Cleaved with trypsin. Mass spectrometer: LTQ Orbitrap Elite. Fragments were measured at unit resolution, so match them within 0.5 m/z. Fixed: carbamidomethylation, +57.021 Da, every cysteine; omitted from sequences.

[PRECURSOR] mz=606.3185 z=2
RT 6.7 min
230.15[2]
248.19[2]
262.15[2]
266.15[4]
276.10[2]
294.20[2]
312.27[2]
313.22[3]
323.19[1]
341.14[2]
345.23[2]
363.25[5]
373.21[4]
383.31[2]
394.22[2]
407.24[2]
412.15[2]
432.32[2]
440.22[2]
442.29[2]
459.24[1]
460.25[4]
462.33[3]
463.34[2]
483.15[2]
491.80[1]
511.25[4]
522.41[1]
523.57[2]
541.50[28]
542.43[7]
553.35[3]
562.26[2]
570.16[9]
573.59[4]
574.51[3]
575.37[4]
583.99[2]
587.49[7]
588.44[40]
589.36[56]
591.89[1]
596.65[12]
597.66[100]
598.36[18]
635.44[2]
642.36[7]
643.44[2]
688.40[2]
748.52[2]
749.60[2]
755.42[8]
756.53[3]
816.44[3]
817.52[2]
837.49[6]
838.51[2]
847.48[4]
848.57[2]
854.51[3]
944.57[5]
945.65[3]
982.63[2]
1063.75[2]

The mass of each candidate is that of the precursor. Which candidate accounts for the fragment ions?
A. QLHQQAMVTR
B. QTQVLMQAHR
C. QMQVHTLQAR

Pick B, QTQVLMQAHR.

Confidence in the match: 99%
What each peak is:
- y2, 312.27
- y3, 383.31
- y4, 511.25
- y5, 642.36
- y6, 755.42
- y7, 854.51
- b5, 570.16
- y2-H2O, 294.20
- y7-NH3, 837.49
- b3-NH3, 341.14
- b4-NH3, 440.22
- b5-NH3, 553.35
- parent-H2O 2+, 597.66
- y5 isotope, 643.44
- y6 isotope, 756.53
- y7-NH3 isotope, 838.51